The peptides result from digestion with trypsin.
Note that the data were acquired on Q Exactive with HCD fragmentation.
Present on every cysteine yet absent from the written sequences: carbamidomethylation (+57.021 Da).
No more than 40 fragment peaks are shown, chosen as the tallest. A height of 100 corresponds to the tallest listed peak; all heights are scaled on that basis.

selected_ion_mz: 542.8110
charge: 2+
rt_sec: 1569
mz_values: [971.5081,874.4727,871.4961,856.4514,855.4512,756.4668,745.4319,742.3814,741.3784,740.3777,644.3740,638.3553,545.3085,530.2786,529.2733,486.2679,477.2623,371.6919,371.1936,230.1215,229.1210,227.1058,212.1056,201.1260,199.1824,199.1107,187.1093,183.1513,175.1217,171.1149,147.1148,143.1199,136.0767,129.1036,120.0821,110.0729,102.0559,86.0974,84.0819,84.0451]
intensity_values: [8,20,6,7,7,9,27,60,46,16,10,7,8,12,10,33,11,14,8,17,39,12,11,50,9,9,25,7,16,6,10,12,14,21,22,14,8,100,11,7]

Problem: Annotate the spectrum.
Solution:
ion	m/z
y(1)+	175.1217
y(4)+	545.3085
y(5)+	644.3740
y(6)+	745.4319
y(7)+	874.4727
y(8)+	971.5081
y(8)++	486.2679
y(7)-H2O+	856.4514
y(8)-H2O++	477.2623
a(2)+	183.1513
internal EQL	371.1936
immonium E-H2O	84.0451
immonium L/I	86.0974
immonium E	102.0559

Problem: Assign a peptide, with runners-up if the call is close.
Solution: LPETVEQLR
Conf.: 0.99

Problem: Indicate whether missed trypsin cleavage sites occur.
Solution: No site was missed.

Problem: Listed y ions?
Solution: y1, y4, y5, y6, y7 and y8.

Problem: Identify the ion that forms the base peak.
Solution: What appears at m/z 86.0974 is immonium L/I, namely the immonium ion of leucine or isoleucine.